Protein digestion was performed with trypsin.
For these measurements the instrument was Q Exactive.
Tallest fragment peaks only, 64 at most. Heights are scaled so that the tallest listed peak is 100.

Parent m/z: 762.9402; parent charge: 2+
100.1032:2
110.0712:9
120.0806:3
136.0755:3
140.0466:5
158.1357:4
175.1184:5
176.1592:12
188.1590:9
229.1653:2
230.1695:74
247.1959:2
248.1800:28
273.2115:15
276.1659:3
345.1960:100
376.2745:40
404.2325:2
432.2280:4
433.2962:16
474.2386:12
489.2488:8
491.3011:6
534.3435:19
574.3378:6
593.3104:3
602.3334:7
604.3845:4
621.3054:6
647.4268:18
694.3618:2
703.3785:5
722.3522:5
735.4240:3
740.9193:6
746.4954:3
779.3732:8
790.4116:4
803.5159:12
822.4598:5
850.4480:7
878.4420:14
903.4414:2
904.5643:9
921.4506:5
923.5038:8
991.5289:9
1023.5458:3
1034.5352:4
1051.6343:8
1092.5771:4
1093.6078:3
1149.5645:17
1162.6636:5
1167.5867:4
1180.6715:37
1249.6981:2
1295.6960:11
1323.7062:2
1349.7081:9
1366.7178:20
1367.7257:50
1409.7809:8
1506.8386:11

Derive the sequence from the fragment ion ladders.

The precursor, m/z 762.9402 with charge state 2+, has neutral mass 1523.866 Da.

y-ion series, C-terminus onward, starting at 19.018 (water plus a proton):
y1 376.2745: +357.2567 = K(+229.16)
y2 433.2962: +57.0217 = G
y3 534.3435: +101.0473 = T
y4 647.4268: +113.0833 = L/I
y5 746.4954: +99.0686 = V
y6 803.5159: +57.0205 = G
y7 904.5643: +101.0484 = T
y8 1051.6343: +147.0700 = F
y9 1180.6715: +129.0372 = E
Subtract the last y ion from the whole peptide (MH+): 344.20 = maybe D, after taking off the terminal +229.16

Reading the b ions from the N-terminus, with a proton (1.007) as the start:
b1 345.1960: +344.1887 = maybe D, after taking off the terminal +229.16
b2 474.2386: +129.0426 = E
b3 621.3054: +147.0668 = F
b4 722.3522: +101.0468 = T
b5 779.3732: +57.0210 = G
b6 878.4420: +99.0688 = V
b7 991.5289: +113.0869 = L/I
b8 1092.5771: +101.0482 = T
The gap from the last b ion to the whole peptide (MH+, less water) is 414.29, which corresponds to possibly G + K(+229.16) (order not shown)

Combined: <344.1887>EFTGVLTGK[+229.1629]. These steps give only the mass of each gap. L = Leu or Ile.

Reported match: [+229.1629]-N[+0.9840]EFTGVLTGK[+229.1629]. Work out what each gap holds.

- [+229.1629]-N[+0.9840]: calculated 344.190, observed 344.1887
Total: 1523.860 Da calculated, 1523.866 Da from the precursor.

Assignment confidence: near certain, 99%
Fragment assignments:
  120.0806 imm F
  230.1695 intact tag
  345.1960 b1+
  376.2745 y1+
  433.2962 y2+
  474.2386 b2+
  534.3435 y3+
  593.3104 a3+
  621.3054 b3+
  647.4268 y4+
  694.3618 a4+
  722.3522 b4+
  746.4954 y5+
  779.3732 b5+
  803.5159 y6+
  850.4480 a6+
  878.4420 b6+
  904.5643 y7+
  991.5289 b7+
  1051.6343 y8+
  1092.5771 b8+
  1162.6636 y9-H2O+
  1180.6715 y9+